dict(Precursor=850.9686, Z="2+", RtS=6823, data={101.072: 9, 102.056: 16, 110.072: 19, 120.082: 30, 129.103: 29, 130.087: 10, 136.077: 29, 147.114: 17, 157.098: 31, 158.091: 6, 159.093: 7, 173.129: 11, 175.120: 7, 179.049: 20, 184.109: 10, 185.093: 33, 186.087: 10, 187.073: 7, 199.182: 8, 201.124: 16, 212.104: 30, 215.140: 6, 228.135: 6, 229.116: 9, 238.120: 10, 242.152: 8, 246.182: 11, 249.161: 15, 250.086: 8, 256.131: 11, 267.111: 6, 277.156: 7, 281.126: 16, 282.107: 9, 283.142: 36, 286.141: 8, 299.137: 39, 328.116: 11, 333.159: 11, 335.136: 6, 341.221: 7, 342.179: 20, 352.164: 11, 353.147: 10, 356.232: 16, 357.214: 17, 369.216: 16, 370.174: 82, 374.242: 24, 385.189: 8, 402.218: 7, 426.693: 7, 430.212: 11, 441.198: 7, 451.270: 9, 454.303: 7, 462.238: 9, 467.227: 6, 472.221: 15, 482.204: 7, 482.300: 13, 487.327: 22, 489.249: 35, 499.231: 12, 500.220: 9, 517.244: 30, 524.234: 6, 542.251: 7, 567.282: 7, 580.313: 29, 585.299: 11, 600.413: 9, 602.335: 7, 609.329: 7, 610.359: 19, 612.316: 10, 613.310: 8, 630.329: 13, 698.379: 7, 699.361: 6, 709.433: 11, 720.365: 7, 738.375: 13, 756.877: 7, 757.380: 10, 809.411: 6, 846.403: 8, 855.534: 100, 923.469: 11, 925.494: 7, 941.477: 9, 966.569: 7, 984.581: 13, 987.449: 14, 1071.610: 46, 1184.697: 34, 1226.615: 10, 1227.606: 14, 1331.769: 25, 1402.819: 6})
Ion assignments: 147.114 -> y1+ +K | 246.182 -> y2+ +V | 374.242 -> y3+ +Q | 487.327 -> y4+ +I | 600.413 -> y5+ +L | 855.534 -> y8+ +PGT | 984.581 -> y9+ +E | 1071.610 -> y10+ +S | 1184.697 -> y11+ +L | 1331.769 -> y12+ +F | 185.093 -> b2+ +SP | 299.137 -> b3+ +N | 370.174 -> b4+ +A | 517.244 -> b5+ +F | 630.329 -> b6+ +L | 846.403 -> b8+ +SE | 129.103 -> y1-H2O+ | 130.087 -> y1-NH3+ | 356.232 -> y3-H2O+ | 357.214 -> y3-NH3+ | 966.569 -> y9-H2O+ | 281.126 -> b3-H2O+ | 282.107 -> b3-NH3+ | 352.164 -> b4-H2O+ | 353.147 -> b4-NH3+ | 499.231 -> b5-H2O+ | 500.220 -> b5-NH3+ | 612.316 -> b6-H2O+ | 157.098 -> a2+ | 342.179 -> a4+ | 489.249 -> a5+ | 602.335 -> a6+ | 158.091 -> internal NA-CO | 173.129 -> internal LS-CO | 184.109 -> internal PN-CO | 186.087 -> internal NA | 201.124 -> internal LS | 212.104 -> internal PN | 215.140 -> internal TL | 228.135 -> internal QV | 238.120 -> internal PGT-H2O | 242.152 -> internal IQ | 256.131 -> internal PGT | 283.142 -> internal PNA | 333.159 -> internal NAF | 341.221 -> internal IQV | 369.216 -> internal PGTL | 430.212 -> internal PNAF | 454.303 -> internal LIQV | 482.300 -> internal PGTLI | 610.359 -> internal PGTLIQ | 101.072 -> immonium Q | 102.056 -> immonium E | 120.082 -> immonium F
Candidate: SPNAFLSEPGTLIQVK
Conf.: 99%
PTMs: none | Chemical formula: C77H125N19O24 | Calculated mass: 1699.9145 Da | Mass error: +4.8 ppm | Cleavages seen: 12 of 15 | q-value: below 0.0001 | Source protein: HotDog ACOT-type domain-containing protein (CAALFM_C404160WA, Q5A5V8) | Protein's organism: Candida albicans | Residues whose order the peaks leave open: S1-P2, P9-T11

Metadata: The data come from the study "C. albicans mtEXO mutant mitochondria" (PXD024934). Species of origin: Candida albicans. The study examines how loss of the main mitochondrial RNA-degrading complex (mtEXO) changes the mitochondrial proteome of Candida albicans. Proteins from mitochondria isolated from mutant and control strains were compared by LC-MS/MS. Sample conditions: material: isolated mitochondria; extract: FASP trypsin digest. Protein digestion was performed with trypsin. The instrument was LTQ Orbitrap Elite, and the fragmentation method was HCD.